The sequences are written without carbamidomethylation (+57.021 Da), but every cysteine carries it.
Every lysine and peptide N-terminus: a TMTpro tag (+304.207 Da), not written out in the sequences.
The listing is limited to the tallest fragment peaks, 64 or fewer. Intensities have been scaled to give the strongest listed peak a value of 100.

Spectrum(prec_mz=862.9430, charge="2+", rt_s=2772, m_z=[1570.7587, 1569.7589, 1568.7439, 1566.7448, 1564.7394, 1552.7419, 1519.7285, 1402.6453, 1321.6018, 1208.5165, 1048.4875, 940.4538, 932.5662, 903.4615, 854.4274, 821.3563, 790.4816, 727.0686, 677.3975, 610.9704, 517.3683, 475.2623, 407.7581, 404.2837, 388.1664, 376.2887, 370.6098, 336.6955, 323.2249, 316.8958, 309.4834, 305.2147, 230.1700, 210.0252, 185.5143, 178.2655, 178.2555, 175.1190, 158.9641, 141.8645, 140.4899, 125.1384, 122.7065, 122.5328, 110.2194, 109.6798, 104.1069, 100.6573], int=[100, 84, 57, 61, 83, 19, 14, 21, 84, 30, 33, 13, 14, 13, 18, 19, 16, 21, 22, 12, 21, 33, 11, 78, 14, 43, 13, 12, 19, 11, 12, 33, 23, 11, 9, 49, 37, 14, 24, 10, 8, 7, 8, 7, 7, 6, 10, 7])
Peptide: VLCLNCGEQTAR [confident]
Formula: C64[13C]7H122N20[15N]2O23S2
Calculated monoisotopic mass: 1723.8670 Da
Error: +2.6 ppm
Explained intensity: 36%
Backbone bonds with an ion: 7 of 11
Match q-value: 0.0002
Protein match: NAD-dependent protein lipoamidase sirtuin-4, mitochondrial (Sirt4, Q8R216)
Residues: 164-175
Measured neutral mass: 1723.871 Da
Order not fixed by the main ion series: C6-E8, Q9-A11
What each peak is:
mz,ion
175.1190,y1 +R
475.2623,y4 +QTA
821.3563,y7 +CGE
1048.4875,y9 +LN
1208.5165,y10 +C
1321.6018,y11 +L
404.2837,b1 +V
517.3683,b2 +L
677.3975,b3 +C
790.4816,b4 +L
376.2887,a1
854.4274,p-NH3^2
388.1664,CLN internal
305.2147,whole tag

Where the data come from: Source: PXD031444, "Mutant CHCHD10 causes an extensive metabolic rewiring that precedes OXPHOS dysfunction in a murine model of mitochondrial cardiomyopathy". The biological source of the sample is Mus musculus. Sample details: material: heart. Protein cleavage by trypsin. For these measurements the instrument was Orbitrap Fusion Lumos and fragmentation was done by HCD.